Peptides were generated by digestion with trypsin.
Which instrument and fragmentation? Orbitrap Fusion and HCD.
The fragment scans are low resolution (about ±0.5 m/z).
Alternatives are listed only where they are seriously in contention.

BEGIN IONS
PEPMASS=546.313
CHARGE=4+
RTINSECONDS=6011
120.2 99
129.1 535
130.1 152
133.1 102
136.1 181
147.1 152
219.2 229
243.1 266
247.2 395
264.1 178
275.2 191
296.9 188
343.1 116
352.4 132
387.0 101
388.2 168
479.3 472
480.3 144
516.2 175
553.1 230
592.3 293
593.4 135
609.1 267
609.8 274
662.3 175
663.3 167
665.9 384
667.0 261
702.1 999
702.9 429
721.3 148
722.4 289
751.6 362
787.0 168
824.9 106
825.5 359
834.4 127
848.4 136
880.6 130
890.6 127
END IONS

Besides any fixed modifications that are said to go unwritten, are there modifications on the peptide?
Nope.

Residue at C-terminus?
That is lysine (K).

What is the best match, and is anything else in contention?
QYIEFVADRLLLELGFKK
Confidence: 0.99
Alternative assignments: n/a

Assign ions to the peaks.
702.1 y12++, 129.1 y1-H2O, 479.3 y4, 751.6 y13++, 592.3 y5, 722.4 b12-H2O++, 609.1 y10++, 275.2 y2, 296.9 y5++, 136.1 immonium Y, 264.1 a2, 516.2 b4-H2O, 388.2 b3-NH3, 787.0 b13-H2O++, 147.1 y1, 721.3 y6, 480.3 y4 isotope, 593.4 y5 isotope, 834.4 y7, 824.9 y14++, 120.2 immonium F

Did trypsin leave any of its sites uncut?
2 found, after R9 and K17.

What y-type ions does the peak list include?
y1, y2, y4, y5, y6, y7, y10, y12, y13 and y14.

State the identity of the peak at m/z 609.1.
The peak at m/z 609.1 is y10++: the last 10 residues (RLLLELGFKK), charge 2+.

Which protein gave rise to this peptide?
Ribonucleoside-diphosphate reductase subunit M2 (rrm2.L, Q6IP47), residues 339 to 356; number of other genes with the same peptide: 3.